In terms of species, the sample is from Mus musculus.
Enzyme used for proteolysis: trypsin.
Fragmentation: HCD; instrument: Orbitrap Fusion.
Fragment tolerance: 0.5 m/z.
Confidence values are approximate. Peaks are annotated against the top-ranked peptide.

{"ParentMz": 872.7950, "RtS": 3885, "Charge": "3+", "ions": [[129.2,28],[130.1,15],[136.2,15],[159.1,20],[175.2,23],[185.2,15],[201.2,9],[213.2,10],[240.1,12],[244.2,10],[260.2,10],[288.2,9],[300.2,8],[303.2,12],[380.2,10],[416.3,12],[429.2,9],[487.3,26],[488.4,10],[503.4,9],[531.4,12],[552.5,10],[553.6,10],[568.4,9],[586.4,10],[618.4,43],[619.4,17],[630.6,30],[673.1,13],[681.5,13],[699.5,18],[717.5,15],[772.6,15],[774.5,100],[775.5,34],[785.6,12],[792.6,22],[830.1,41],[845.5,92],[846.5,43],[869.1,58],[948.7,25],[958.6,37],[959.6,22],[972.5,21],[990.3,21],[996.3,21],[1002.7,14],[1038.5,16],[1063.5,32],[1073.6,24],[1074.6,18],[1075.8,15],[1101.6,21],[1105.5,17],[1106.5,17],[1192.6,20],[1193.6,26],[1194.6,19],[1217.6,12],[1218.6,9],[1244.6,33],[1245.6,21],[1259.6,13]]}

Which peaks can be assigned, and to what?
175.2 (y1+), 303.2 (y2+), 416.3 (y3+), 618.4 (y5+), 717.5 (y6+), 774.5 (y7+), 845.5 (y8+), 958.6 (y9+), 1073.6 (y10+), 586.4 (b5+), 699.5 (b6+), 1259.6 (b11+), 630.6 (b11++), 772.6 (b14++), 830.1 (b15++), 240.1 (b2-H2O+), 568.4 (b5-H2O+), 681.5 (b6-H2O+), 244.2 (b4++ or y4++), 487.3 (y4+ or b4+), 1244.6 (y12+ or y23++), 619.4 (y5+ iso1), 775.5 (y7+ iso1), 846.5 (y8+ iso1), 1074.6 (y10+ iso1)

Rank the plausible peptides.
EKTKVIESTQDLGNDLAGVMALQR (99%)

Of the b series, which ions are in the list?
b5, b6, b11, b14 and b15.